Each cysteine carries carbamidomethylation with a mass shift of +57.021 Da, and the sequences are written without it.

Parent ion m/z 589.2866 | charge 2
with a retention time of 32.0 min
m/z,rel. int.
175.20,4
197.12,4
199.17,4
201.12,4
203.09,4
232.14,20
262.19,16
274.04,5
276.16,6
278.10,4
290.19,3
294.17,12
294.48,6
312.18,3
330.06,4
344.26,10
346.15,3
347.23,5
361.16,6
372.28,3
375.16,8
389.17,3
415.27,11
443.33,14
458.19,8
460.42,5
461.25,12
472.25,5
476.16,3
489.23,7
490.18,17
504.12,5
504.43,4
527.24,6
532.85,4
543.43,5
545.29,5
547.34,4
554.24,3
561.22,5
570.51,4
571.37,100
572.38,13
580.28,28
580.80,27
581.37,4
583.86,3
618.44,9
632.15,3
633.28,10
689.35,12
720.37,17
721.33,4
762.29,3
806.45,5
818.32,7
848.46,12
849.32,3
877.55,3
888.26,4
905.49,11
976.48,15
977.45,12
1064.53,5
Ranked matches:
- LSEQSEELSR [almost certain]
PTMs: none | Elemental formula: C47H80N14O21 | Monoisotopic mass: 1176.5622 Da | Matched intensity: 28% | Cleavages seen: 8 of 9 | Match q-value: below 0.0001 | Protein's organism: Prymnesium parvum | Neutral mass: 1176.559 Da | Order not shown by the fragments: none
Peak identities:
y1 175.20
b2 201.12
y2 262.19
b3-H2O 312.18
b3 330.06
y3 375.16
b4 458.19
y8 2+ 489.23
b5-H2O 527.24
y9 2+ 532.85
b5 545.29
precursor-H2O 2+ 580.28
y5 633.28
y6 720.37
y6 iso1 721.33
y7 848.46
y7 iso1 849.32
y8 977.45
y9 1064.53

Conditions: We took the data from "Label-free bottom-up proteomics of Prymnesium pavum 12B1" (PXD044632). Taxonomy: Prymnesium parvum. Conditions of this sample: strain: 12B1; material: lyophilized cell pellet; extract: tryptic peptides (urea/SDS lysate). Digestion was done with trypsin. Fragment spectra were generated by CID and measured on Orbitrap Fusion. Fragment tolerance: 0.5 m/z.